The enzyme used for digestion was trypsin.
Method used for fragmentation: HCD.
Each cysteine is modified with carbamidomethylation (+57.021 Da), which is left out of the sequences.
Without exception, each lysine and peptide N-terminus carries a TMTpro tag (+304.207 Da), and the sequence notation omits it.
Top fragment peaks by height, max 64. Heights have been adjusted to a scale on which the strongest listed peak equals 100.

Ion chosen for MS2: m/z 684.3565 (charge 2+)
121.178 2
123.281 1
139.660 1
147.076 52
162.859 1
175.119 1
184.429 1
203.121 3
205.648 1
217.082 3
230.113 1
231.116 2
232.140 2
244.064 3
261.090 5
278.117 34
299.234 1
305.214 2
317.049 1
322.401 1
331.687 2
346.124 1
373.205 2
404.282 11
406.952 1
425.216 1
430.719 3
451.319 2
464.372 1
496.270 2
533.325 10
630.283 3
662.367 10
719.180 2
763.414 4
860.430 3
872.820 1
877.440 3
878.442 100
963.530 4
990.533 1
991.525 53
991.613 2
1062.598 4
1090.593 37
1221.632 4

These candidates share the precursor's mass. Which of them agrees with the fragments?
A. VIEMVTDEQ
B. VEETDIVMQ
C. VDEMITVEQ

Candidate B: VEETDIVMQ. Matched b and y ions: 3 for A, 10 for B and 3 for C.

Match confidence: 99%
Peak identities:
y1: 147.076
VM-CO internal: 203.121
TD internal: 217.082
VM internal: 231.116
y2-NH3: 261.090
y2: 278.117
tag ion: 305.214
ETD internal: 346.124
b1: 404.282
b2: 533.325
b3: 662.367
b4: 763.414
b5-H2O: 860.430
b5: 878.442
a6: 963.530
b6: 991.525
a7: 1062.598
b7: 1090.593
b8: 1221.632